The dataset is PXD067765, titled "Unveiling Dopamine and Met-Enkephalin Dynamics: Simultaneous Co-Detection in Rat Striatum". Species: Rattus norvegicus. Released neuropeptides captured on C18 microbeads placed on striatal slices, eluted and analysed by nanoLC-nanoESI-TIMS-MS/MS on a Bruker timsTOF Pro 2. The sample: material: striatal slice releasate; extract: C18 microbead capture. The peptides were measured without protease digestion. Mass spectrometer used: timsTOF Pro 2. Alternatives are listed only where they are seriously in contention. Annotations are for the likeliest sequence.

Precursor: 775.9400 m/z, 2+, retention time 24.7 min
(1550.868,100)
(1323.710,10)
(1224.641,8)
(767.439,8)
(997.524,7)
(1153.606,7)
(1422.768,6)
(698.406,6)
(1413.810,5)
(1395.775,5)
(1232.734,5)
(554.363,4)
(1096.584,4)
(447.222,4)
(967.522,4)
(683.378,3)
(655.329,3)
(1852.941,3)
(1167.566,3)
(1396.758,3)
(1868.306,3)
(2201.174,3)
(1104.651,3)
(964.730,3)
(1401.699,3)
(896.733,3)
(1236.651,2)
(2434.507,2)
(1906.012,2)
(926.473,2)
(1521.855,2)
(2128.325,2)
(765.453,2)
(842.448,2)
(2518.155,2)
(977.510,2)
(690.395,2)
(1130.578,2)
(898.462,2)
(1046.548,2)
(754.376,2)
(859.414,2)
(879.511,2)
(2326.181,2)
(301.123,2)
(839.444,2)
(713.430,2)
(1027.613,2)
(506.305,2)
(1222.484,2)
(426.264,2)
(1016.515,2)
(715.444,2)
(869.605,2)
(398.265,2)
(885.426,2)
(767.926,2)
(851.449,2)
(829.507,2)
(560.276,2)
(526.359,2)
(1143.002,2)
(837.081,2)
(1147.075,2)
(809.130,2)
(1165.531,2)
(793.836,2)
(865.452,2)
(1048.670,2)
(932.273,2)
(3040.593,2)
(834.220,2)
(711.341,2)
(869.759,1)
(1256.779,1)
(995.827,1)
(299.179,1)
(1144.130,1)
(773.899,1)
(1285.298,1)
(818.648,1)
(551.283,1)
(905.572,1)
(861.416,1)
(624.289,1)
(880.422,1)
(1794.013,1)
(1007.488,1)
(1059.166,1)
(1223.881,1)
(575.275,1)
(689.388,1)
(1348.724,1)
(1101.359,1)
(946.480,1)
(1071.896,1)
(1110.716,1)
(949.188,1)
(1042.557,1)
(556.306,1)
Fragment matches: 447.222 (y3) | 655.329 (y5) | 839.444 (y7) | 926.473 (y8) | 997.524 (y9) | 1096.584 (y10) | 1153.606 (y11) | 1224.641 (y12) | 1323.710 (y13) | 1422.768 (y14) | 398.265 (b4) | 554.363 (b6) | 1104.651 (b12) | 1232.734 (b13) | 1395.775 (b14) | 698.406 (b14++) | 301.123 (y2-H2O) | 765.453 (b9-H2O) | 879.511 (b10-NH3) | 689.388 (b14-H2O++) | 767.439 (parent-NH3++) | 1550.868 (parent) | 1396.758 (b14 M+1)
Ranking:
#1 KVVAGVASALAHKYH (secure)
Modifications: none
Molecular formula: C71H115N21O18
Calculated mass: 1549.8729 Da
Precursor error: -4.8 ppm
Matched intensity: 58%
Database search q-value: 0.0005
Observed mass: 1549.865 Da
Order not fixed by the main ion series: A9-L10, A11-H12